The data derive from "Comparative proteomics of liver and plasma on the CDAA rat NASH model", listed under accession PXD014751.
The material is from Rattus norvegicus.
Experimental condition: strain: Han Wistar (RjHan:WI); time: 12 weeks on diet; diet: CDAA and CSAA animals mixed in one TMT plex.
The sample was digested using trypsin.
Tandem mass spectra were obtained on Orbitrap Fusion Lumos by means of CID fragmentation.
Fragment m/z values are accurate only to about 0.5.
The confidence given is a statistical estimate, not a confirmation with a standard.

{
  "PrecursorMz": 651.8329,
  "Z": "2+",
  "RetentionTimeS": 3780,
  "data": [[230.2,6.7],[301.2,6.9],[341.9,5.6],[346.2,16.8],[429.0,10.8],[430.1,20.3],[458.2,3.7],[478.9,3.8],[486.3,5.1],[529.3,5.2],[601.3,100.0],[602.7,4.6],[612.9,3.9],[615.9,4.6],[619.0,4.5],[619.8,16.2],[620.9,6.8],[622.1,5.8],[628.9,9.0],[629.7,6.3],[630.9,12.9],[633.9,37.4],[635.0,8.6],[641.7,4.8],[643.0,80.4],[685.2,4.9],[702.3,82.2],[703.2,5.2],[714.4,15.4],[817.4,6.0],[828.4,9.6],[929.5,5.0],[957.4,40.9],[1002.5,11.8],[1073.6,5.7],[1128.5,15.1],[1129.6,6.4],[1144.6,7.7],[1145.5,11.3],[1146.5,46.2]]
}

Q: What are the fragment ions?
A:
- 346.2: y3 +GNR
- 702.3: y6 +LNE
- 817.4: y7 +D
- 1002.5: y9 +GQ
- 301.2: b1 +[TMT6plex]-A
- 486.3: b3 +GQ
- 601.3: b4 +D
- 714.4: b5 +L
- 828.4: b6 +N
- 957.4: b7 +E
- 1128.5: b9 +GN
- 929.5: a7
- 643.0: precursor-H2O²⁺
- 703.2: y6 13C
- 1129.6: b9 13C

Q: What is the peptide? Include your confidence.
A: [TMT6plex]-AGQDLNEGNR
Certainty: 0.99

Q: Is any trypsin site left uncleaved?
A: None.

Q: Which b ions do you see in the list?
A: b1, b3, b4, b5, b6, b7 and b9.